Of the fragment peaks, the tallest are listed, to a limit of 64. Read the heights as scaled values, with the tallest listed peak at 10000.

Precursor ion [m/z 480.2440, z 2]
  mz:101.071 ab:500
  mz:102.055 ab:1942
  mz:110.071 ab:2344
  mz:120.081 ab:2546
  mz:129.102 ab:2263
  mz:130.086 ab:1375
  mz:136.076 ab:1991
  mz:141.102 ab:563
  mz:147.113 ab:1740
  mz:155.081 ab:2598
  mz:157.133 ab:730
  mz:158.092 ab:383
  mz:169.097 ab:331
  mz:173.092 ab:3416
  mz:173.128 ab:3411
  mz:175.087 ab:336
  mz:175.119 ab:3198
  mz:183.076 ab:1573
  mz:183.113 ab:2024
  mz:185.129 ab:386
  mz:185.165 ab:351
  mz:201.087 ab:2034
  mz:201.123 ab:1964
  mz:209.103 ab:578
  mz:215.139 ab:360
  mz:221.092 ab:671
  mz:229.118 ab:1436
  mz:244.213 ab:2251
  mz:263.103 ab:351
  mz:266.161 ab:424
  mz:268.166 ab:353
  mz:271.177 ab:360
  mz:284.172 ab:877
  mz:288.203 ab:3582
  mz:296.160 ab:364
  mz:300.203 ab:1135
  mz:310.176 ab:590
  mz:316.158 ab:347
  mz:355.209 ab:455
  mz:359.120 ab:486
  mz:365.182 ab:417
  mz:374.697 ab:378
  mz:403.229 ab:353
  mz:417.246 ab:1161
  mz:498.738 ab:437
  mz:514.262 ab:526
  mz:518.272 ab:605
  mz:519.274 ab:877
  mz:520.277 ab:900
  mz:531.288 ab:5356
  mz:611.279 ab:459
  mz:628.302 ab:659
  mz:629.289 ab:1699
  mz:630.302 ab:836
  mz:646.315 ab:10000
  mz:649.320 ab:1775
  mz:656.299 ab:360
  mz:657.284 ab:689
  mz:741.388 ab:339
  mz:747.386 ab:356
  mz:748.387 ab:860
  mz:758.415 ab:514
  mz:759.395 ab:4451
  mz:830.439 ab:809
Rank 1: EAIDNEIR (confidence 50%) / EALDNEIR (confidence 50%)
Mass alone cannot separate the I and L versions.
What each peak is for the leading candidate:
102.06	a(1)
157.13	int AI-CO
158.09	y(1)-NH3
173.09	a(2)
175.12	y(1)
183.08	b(2)-H2O
185.13	int AI
201.09	b(2)
201.12	int ID-CO
229.12	int ID
271.18	y(2)-NH3
288.20	y(2)
296.16	b(3)-H2O
359.12	int DNE
417.25	y(3)
514.26	y(4)-NH3
531.29	y(4)
628.30	y(5)-H2O
629.29	y(5)-NH3
646.32	y(5)
741.39	y(6)-H2O
759.40	y(6)
830.44	y(7)

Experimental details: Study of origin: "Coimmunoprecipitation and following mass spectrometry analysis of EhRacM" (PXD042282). The sample was obtained from Entamoeba histolytica HM-1:IMSS. Experimental condition: strain: HM-1:IMSS; material: trophozoites; genotype: empty vector (pEhEx-HA mock); treatment: DSP crosslinking; medium: BIS medium; extract: anti-HA co-immunoprecipitation eluate. Enzyme: trypsin. The instrument in this experiment was Orbitrap Fusion Lumos.